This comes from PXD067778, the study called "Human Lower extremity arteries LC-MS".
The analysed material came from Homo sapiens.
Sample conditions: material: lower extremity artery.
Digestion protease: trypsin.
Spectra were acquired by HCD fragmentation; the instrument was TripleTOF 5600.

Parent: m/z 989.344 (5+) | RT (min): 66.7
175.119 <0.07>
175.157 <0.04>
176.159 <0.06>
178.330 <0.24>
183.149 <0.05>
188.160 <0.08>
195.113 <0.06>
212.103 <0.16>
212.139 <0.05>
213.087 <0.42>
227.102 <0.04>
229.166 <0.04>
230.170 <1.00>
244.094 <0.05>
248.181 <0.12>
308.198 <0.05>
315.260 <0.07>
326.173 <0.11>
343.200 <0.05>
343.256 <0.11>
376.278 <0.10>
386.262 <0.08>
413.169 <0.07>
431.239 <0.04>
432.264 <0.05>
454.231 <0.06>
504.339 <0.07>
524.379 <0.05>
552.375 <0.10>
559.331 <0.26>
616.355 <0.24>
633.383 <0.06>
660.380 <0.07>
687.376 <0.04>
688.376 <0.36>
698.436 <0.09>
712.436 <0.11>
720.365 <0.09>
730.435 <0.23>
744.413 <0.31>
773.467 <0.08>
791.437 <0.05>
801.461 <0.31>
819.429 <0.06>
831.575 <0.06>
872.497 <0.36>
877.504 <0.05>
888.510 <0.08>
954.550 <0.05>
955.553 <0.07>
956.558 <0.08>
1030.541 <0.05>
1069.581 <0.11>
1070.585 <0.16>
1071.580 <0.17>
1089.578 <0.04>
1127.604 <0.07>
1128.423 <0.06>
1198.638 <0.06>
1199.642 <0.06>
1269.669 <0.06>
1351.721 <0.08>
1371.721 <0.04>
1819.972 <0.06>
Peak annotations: y1 +K[TMT6plex] (376.278), y2 +Q (504.339), y3 +E (633.383), y4 +P (730.435), y5 +F (877.504), y13(2+) (1030.541), y15(2+) +PP (1127.604), b1 +[TMT6plex]-L (343.256), b3 +TD (559.331), b4 +E (688.376), b5 +L (801.461), b6 +A (872.497), b9(2+) +PPK[TMT6plex] (712.436), y3-NH3 (616.355), a1 (315.260), a4 (660.380), a5 (773.467), internal PPL (308.198), internal EVP (326.173), internal PEGE (413.169), internal PPK[TMT6plex] (552.375), tag ion (230.170)
Top hit: [TMT6plex]-LTDELAPPK[TMT6plex]PPLPEGEVPPPRPPPPEEK[TMT6plex]DEEFPEQK[TMT6plex]
Conf.: high
Other candidates: none found
Formula: C215[13C]16H361N47[15N]4O67
Share of listed intensity explained: 52%
Bonds covered: 13 of 35
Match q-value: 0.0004
Source protein: Vinculin (VCL, P18206)
Location: 854-889
Taxon: Homo sapiens
Order not fixed by the main ion series: T2-D3, P7-K9, P10-R21, P24-E31